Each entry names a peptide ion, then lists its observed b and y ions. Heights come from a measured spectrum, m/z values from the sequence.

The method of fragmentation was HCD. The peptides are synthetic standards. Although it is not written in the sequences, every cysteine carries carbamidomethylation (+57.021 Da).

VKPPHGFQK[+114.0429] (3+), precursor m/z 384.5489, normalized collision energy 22
195.111 [0.01] <y2²⁺>
228.171 [0.23] <b2>
261.156 [0.12] <y1>
280.171 [0.03] <b5²⁺>
365.685 [0.03] <y5²⁺>
389.214 [0.02] <y2>
414.212 [0.02] <y6²⁺>
446.245 [0.02] <b8²⁺>
462.738 [1.00] <y7²⁺>
526.785 [0.06] <y8²⁺>
593.304 [0.02] <y4>
827.416 [0.01] <y6>

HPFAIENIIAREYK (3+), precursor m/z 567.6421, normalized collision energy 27
147.113 [0.10] <y1>
235.119 [0.36] <b2>
310.176 [0.32] <y2>
333.682 [0.02] <y5²⁺>
348.179 [0.02] <b6²⁺>
390.224 [0.09] <y6²⁺>
405.201 [0.04] <b7²⁺>
446.766 [0.04] <y7²⁺>
453.224 [0.03] <b4>
461.743 [0.02] <b8²⁺>
503.788 [0.07] <y8²⁺>
518.285 [0.01] <b9²⁺>
566.309 [0.10] <b5>
568.309 [0.99] <y9²⁺>
595.320 [0.03] <y4>
624.851 [0.05] <y10²⁺>
631.854 [0.02] <b11²⁺>
660.370 [0.15] <y11²⁺>
666.357 [0.28] <y5>
695.351 [0.09] <b6>
696.375 [0.24] <b12²⁺>
733.904 [0.41] <y12²⁺>
777.907 [0.08] <b13²⁺>
779.441 [0.40] <y6>
782.430 [1.00] <y13²⁺>
809.394 [0.25] <b7>
892.525 [0.04] <y7>
922.478 [0.09] <b8>
1006.568 [0.05] <y8>
1135.611 [0.03] <y9>
1319.732 [0.01] <y11>

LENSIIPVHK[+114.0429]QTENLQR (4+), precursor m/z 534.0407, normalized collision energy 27
175.119 [0.02] <y1>
243.134 [0.19] <b2>
303.178 [0.02] <y2>
357.177 [0.03] <b3>
416.262 [0.03] <y3>
444.209 [0.04] <b4>
488.595 [0.09] <y11³⁺>
526.290 [0.05] <y12³⁺>
530.305 [0.07] <y4>
557.293 [0.05] <b5>
565.799 [0.02] <y8²⁺>
592.995 [0.01] <y14³⁺>
631.010 [0.03] <y15³⁺>
634.329 [0.13] <y9²⁺>
659.347 [0.02] <y5>
674.024 [0.01] <y16³⁺>
683.863 [0.04] <y10²⁺>
732.389 [1.00] <y11²⁺>
760.395 [0.04] <y6>
788.931 [0.31] <y12²⁺>
845.473 [0.10] <y13²⁺>
888.453 [0.02] <y7>
888.989 [0.04] <y14²⁺>
1130.591 [0.02] <y8>

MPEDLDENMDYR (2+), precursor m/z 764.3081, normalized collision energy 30
175.119 [0.12] <y1>
229.101 [0.09] <b2>
338.182 [1.00] <y2>
358.143 [0.22] <b3>
453.209 [0.06] <y3>
473.170 [0.16] <b4>
584.250 [0.10] <y4>
586.254 [0.04] <b5>
698.293 [0.23] <y5>
698.788 [0.95] <y11²⁺>
701.281 [0.05] <b6>
827.335 [0.39] <y6>
942.362 [0.64] <y7>
1055.446 [0.40] <y8>
1170.473 [0.64] <y9>
1299.516 [0.51] <y10>
1396.568 [0.25] <y11>

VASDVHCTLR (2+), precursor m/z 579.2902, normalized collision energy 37
171.113 [0.52] <b2>
175.119 [0.39] <y1>
258.145 [0.10] <b3>
288.203 [0.12] <y2>
343.674 [0.70] <y5²⁺>
373.172 [0.23] <b4>
389.251 [0.11] <y3>
393.208 [0.26] <y6²⁺>
450.721 [0.13] <y7²⁺>
494.237 [0.30] <y8²⁺>
529.756 [0.33] <y9²⁺>
549.281 [0.89] <y4>
609.299 [0.06] <b6>
686.340 [1.00] <y5>
785.409 [0.52] <y6>
900.436 [0.24] <y7>
987.468 [0.72] <y8>
1058.505 [0.23] <y9>

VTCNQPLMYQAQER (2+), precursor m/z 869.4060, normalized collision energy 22
175.119 [0.04] <y1>
201.123 [0.02] <b2>
304.162 [0.05] <y2>
361.154 [0.03] <b3>
432.220 [0.08] <y3>
475.197 [0.07] <b4>
503.257 [0.13] <y4>
603.255 [0.53] <b5>
631.316 [0.16] <y5>
632.311 [0.05] <y10²⁺>
700.308 [0.02] <b6>
769.348 [0.28] <y12²⁺>
794.379 [0.30] <y6>
813.392 [0.07] <b7>
819.872 [0.09] <y13²⁺>
925.420 [0.18] <y7>
944.433 [0.14] <b8>
1038.504 [0.04] <y8>
1107.496 [0.07] <b9>
1135.556 [1.00] <y9>
1235.555 [0.05] <b10>
1263.615 [0.07] <y10>
1306.592 [0.03] <b11>
1377.658 [0.05] <y11>

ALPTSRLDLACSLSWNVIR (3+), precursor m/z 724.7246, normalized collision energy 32
175.119 [0.16] <y1>
185.128 [0.19] <b2>
282.181 [0.02] <b3>
288.203 [0.09] <y2>
387.271 [0.02] <y3>
427.740 [0.09] <b8²⁺>
444.259 [0.01] <y7²⁺>
484.282 [0.02] <b9²⁺>
501.314 [0.17] <y4>
567.790 [0.05] <y9²⁺>
687.394 [0.31] <y5>
774.426 [0.68] <y6>
854.473 [0.23] <b8>
887.510 [0.17] <y7>
895.473 [0.05] <y15²⁺>
945.996 [0.11] <y16²⁺>
967.557 [0.02] <b9>
974.542 [0.26] <y8>
994.523 [1.00] <y17²⁺>
1038.594 [0.08] <b10>
1134.572 [0.09] <y9>

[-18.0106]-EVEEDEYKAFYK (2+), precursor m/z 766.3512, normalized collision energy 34
147.113 [0.86] <y1>
211.108 [0.63] <b2>
310.176 [1.00] <y2>
340.150 [0.56] <b3>
410.224 [0.05] <y6²⁺>
457.245 [0.52] <y3>
469.193 [0.21] <b4>
474.745 [0.04] <y7²⁺>
528.282 [0.81] <y4>
532.258 [0.17] <y8²⁺>
584.220 [0.33] <b5>
596.780 [0.14] <y9²⁺>
656.377 [0.45] <y5>
661.301 [0.12] <y10²⁺>
713.262 [0.25] <b6>
819.440 [0.48] <y6>
876.326 [0.07] <b7>
948.483 [0.28] <y7>
1063.510 [0.42] <y8>
1075.458 [0.32] <b9>
1192.552 [0.22] <y9>
1222.526 [0.13] <b10>
1321.595 [0.06] <y10>

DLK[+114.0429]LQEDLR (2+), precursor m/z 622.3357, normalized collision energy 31
175.119 [0.06] <y1>
229.118 [0.04] <b2>
288.203 [0.42] <y2>
403.230 [0.08] <y3>
471.256 [0.42] <b3>
508.280 [0.32] <y7²⁺>
532.273 [0.17] <y4>
564.822 [0.06] <y8²⁺>
584.340 [0.08] <b4>
660.331 [0.56] <y5>
712.399 [0.03] <b5>
773.415 [1.00] <y6>
841.441 [0.02] <b6>
956.468 [0.02] <b7>
1015.553 [0.23] <y7>

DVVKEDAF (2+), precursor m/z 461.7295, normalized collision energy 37
166.086 [1.00] <y1>
215.103 [0.51] <b2>
237.123 [0.11] <y2>
314.171 [0.06] <b3>
442.266 [0.01] <b4>
481.193 [0.05] <y4>
571.309 [0.09] <b5>
609.288 [0.35] <y5>
686.336 [0.29] <b6>
708.356 [0.45] <y6>
757.373 [0.08] <b7>

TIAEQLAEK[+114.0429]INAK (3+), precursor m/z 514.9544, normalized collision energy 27
147.113 [0.05] <y1>
215.139 [0.29] <b2>
218.150 [0.04] <y2>
286.176 [0.02] <b3>
332.193 [0.12] <y3>
344.211 [0.01] <y5²⁺>
408.732 [0.02] <y6²⁺>
415.219 [0.01] <b4>
444.251 [0.05] <y7²⁺>
445.277 [0.12] <y4>
500.793 [0.03] <y8²⁺>
543.277 [0.05] <b5>
564.822 [0.14] <y9²⁺>
606.335 [0.01] <b10²⁺>
629.344 [0.08] <y10²⁺>
656.361 [0.12] <b6>
664.862 [1.00] <y11²⁺>
687.415 [0.14] <y5>
721.404 [0.07] <y12²⁺>
816.457 [0.29] <y6>
887.495 [0.41] <y7>
1000.579 [0.18] <y8>
1128.637 [0.04] <y9>

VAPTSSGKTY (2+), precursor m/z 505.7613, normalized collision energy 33
171.113 [0.36] <b2>
182.081 [0.11] <y1>
283.129 [0.12] <y2>
321.658 [0.01] <y6²⁺>
411.224 [0.04] <y3>
420.709 [1.00] <y8²⁺>
456.227 [0.04] <y9²⁺>
468.245 [0.06] <y4>
555.277 [0.10] <y5>
642.309 [0.42] <y6>
743.357 [0.39] <y7>
840.410 [0.24] <y8>
911.447 [0.04] <y9>